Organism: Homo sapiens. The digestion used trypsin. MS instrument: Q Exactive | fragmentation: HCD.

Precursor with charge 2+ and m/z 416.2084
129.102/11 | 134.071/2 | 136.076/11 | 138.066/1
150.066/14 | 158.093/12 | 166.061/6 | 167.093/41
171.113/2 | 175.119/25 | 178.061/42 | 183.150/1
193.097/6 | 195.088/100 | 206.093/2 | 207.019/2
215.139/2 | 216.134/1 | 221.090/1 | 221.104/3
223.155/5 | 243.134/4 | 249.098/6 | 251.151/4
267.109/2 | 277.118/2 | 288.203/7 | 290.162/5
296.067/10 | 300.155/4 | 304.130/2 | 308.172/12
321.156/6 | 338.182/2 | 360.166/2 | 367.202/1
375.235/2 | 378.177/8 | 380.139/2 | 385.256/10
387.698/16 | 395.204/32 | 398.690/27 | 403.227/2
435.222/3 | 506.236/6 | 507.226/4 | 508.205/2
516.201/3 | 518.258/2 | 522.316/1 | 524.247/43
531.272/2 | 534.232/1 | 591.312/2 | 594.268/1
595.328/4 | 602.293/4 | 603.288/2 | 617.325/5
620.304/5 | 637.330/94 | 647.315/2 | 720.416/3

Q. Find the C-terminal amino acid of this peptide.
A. R = arginine.

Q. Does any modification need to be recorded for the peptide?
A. Modified: yes (deamidation on Q4).

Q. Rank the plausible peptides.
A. GHLQ[Deamidated]GYR 0.99

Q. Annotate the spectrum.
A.
175.119	y1
338.182	y2
395.204	y3
524.247	y4
637.330	y5
387.698	y6++
195.088	b2
308.172	b3
158.093	y1-NH3
321.156	y2-NH3
378.177	y3-NH3
506.236	y4-H2O
620.304	y5-NH3
290.162	b3-H2O
167.093	a2
193.097	internal GY-CO
215.139	internal LQ[Deamidated]-CO
221.090	internal GY
223.155	internal HL-CO
243.134	internal LQ[Deamidated]
251.151	internal HL
300.155	internal LQ[Deamidated]G
136.076	immonium Y

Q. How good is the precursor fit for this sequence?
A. The calculated m/z equals 416.2090; accordingly, the error equals -1.5 ppm.

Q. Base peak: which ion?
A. m/z 195.088 is identified as b2, representing the first 2 residues (GH), charge 1+.

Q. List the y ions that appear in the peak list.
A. y1, y2, y3, y4, y5 and y6.